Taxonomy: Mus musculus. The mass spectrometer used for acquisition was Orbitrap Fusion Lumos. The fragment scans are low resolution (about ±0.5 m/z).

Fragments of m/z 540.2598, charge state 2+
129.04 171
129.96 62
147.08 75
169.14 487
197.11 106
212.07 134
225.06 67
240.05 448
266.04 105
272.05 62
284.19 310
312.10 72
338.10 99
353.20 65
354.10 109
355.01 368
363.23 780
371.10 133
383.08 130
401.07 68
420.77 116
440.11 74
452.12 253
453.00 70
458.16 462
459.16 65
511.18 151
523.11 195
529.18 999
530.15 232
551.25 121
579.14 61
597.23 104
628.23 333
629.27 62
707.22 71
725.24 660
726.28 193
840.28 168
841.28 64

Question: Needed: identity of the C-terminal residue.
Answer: Lysine, i.e. K.

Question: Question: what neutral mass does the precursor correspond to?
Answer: 1078.505 Da; that is (m/z − 1.00728) times 2.

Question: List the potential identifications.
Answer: (-17.03)-QQDPVASSHK
Match probability: 99%
Close rivals: none in contention

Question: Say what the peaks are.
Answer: {"129.04": "y1-18", "147.08": "y1", "212.07": "a2", "240.05": "b2", "266.04": "y2-18", "284.19": "y2", "338.10": "b3-17", "353.20": "y3-18", "354.10": "y3-17 or y7-18^2+", "355.01": "b3", "363.23": "y7^2+", "371.10": "y3", "420.77": "y8^2+", "440.11": "y4-18", "452.12": "b4", "453.00": "b4 M+1", "458.16": "y4", "459.16": "y4 M+1", "511.18": "y5-18", "523.11": "a5", "529.18": "y5", "530.15": "y5 M+1", "551.25": "b5", "628.23": "y6", "629.27": "y6 M+1", "707.22": "y7-18", "725.24": "y7", "726.28": "y7 M+1", "840.28": "y8", "841.28": "y8 M+1"}